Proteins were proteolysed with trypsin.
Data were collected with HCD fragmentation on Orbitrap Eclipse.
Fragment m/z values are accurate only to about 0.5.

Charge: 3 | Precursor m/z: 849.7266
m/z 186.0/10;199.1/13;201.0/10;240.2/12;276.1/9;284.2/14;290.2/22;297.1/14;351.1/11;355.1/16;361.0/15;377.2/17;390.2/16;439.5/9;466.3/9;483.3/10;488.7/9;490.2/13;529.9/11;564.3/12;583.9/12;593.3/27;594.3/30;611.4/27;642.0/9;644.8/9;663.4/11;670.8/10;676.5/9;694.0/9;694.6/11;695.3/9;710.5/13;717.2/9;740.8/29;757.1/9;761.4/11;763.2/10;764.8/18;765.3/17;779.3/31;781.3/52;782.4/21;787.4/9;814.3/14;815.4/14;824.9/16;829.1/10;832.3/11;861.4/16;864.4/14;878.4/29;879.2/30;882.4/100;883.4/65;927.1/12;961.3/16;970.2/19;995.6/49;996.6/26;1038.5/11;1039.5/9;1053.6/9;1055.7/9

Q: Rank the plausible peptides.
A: QPEQQPAVC(cam)EAEGQLTSTSETTR
Confidence in the match: confident, 99%

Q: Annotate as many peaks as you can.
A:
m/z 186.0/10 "unknown";199.1/13 "unknown";201.0/10 "unknown";240.2/12 "unknown";276.1/9 "y2";284.2/14 "unknown";290.2/22 "unknown";297.1/14 "unknown";351.1/11 "unknown";355.1/16 "b3";361.0/15 "unknown";377.2/17 "y3";390.2/16 "unknown";439.5/9 "unknown";466.3/9 "unknown";483.3/10 "b4";488.7/9 "unknown";490.2/13 "unknown";529.9/11 "unknown";564.3/12 "unknown";583.9/12 "unknown";593.3/27 "y5";594.3/30 "b5-NH3";611.4/27 "unknown";642.0/9 "unknown";644.8/9 "unknown";663.4/11 "unknown";670.8/10 "unknown";676.5/9 "unknown";694.0/9 "unknown";694.6/11 "unknown";695.3/9 "unknown";710.5/13 "unknown";717.2/9 "unknown";740.8/29 "unknown";757.1/9 "unknown";761.4/11 "unknown";763.2/10 "unknown";764.8/18 "unknown";765.3/17 "unknown";779.3/31 "b7";781.3/52 "y7";782.4/21 "y7 iso1";787.4/9 "unknown";814.3/14 "unknown";815.4/14 "unknown";824.9/16 "unknown";829.1/10 "unknown";832.3/11 "unknown";861.4/16 "b8-NH3";864.4/14 "y8-H2O";878.4/29 "b8";879.2/30 "unknown";882.4/100 "y8";883.4/65 "y8 iso1";927.1/12 "unknown";961.3/16 "unknown";970.2/19 "unknown";995.6/49 "y9";996.6/26 "y9 iso1";1038.5/11 "b9";1039.5/9 "b9 iso1";1053.6/9 "unknown";1055.7/9 "unknown"